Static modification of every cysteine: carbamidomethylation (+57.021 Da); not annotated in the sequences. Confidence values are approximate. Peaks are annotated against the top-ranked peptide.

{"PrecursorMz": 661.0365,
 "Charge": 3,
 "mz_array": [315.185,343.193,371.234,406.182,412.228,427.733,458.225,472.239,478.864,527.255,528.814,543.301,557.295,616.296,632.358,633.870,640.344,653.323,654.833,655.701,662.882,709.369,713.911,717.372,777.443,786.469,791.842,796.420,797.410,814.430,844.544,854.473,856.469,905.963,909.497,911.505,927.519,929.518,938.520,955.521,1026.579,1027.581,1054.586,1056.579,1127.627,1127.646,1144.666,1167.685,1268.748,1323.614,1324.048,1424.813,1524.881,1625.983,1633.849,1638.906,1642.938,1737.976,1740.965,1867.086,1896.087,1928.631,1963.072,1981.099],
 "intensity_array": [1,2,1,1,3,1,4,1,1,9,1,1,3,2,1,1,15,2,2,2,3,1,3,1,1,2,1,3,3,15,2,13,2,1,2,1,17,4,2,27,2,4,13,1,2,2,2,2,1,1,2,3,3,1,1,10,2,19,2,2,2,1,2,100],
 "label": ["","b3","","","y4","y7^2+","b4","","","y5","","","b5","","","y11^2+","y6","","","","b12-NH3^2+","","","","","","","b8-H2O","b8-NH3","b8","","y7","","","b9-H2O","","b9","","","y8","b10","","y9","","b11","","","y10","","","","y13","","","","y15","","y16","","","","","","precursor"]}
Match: DKVDVASVIVTK[hydroxyisobutyryl]LDGHAK [90%]
Molecular formula: C87H149N23O29
Monoisotopic mass: 1980.0892 Da
Backbone bonds with an ion: 12 of 17
Residues the ladder does not order: D1-K2, A6-S7, G15-K18

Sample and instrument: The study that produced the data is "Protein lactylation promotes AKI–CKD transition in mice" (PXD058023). The sample comes from Mus musculus. Recorded for this sample: material: kidney. Protease for the digest: trypsin. Instrument for these spectra: timsTOF Pro. Note that fragments of known charge are reported as if singly charged.